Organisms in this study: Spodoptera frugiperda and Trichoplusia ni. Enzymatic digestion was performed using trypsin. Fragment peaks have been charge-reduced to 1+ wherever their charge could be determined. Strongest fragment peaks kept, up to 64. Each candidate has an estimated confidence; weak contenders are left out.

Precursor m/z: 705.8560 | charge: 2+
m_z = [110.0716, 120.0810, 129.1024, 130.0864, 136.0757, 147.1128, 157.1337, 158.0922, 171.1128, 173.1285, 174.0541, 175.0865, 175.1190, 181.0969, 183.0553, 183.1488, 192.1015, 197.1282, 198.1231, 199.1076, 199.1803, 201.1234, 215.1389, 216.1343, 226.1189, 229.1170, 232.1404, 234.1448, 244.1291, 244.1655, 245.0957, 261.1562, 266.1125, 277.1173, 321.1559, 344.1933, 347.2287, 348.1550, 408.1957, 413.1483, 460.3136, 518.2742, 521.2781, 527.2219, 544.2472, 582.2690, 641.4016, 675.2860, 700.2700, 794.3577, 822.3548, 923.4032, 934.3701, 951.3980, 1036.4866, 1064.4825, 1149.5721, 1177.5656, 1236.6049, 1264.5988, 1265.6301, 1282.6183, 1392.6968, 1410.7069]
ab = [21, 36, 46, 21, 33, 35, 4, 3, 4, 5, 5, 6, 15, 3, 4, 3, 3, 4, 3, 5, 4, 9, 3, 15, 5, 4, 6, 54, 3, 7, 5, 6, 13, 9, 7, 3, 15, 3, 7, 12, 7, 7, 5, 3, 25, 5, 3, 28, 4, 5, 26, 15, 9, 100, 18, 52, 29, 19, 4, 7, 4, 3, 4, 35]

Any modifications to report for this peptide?
Modifications to report: none.

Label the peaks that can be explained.
immonium F 120.0810, y1-H2O 129.1024, y1-NH3 130.0864, y1 147.1128, int. LS-CO 173.1285, int. LS 201.1234, y2-H2O 216.1343, y2 234.1448, int. FE 277.1173, y3 347.2287, y4 460.3136, b5-NH3 527.2219, b5 544.2472, b6 675.2860, a7 794.3577, b7 822.3548, a8 923.4032, b8-NH3 934.3701, b8 951.3980, a9 1036.4866, b9 1064.4825, a10 1149.5721, b10 1177.5656, a11 1236.6049, b11 1264.5988, prec 1410.7069

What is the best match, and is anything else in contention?
RGNTDMFELLSK
Probability: 0.99
Competing matches: nothing close

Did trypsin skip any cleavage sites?
1 missed: after R1.

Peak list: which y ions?
y1, y2, y3 and y4.

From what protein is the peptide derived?
DNA replication licensing factor MCM3 (LOC118269633, A0A2H1WWS3, Spodoptera frugiperda), residues 288 to 299.

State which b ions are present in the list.
b5, b6, b7, b8, b9, b10 and b11.